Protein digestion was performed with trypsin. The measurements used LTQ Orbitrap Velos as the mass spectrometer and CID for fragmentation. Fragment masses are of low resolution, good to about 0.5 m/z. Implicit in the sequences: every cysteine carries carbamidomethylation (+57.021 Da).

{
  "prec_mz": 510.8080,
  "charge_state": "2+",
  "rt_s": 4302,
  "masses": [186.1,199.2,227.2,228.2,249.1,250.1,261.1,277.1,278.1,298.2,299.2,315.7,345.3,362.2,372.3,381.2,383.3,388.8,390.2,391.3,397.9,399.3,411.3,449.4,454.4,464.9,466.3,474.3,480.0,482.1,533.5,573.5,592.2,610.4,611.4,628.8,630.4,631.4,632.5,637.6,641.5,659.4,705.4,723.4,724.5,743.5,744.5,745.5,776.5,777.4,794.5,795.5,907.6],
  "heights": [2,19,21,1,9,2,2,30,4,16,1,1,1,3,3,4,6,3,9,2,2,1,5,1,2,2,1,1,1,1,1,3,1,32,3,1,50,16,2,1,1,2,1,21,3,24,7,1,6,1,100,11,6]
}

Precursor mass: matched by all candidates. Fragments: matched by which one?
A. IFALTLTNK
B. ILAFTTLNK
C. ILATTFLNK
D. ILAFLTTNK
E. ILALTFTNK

The answer is E, ILALTFTNK.

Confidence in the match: 0.99
Marked peaks:
m/z 362.2: y3
m/z 610.4: y5
m/z 723.4: y6
m/z 794.5: y7
m/z 907.6: y8
m/z 454.4: y8(2+)
m/z 227.2: b2
m/z 298.2: b3
m/z 411.3: b4
m/z 776.5: y7-H2O
m/z 388.8: y7-H2O(2+)
m/z 743.5: b7-NH3
m/z 199.2: a2
m/z 383.3: a4
m/z 611.4: y5 13C
m/z 724.5: y6 13C
m/z 744.5: b7-NH3 13C
m/z 795.5: y7 13C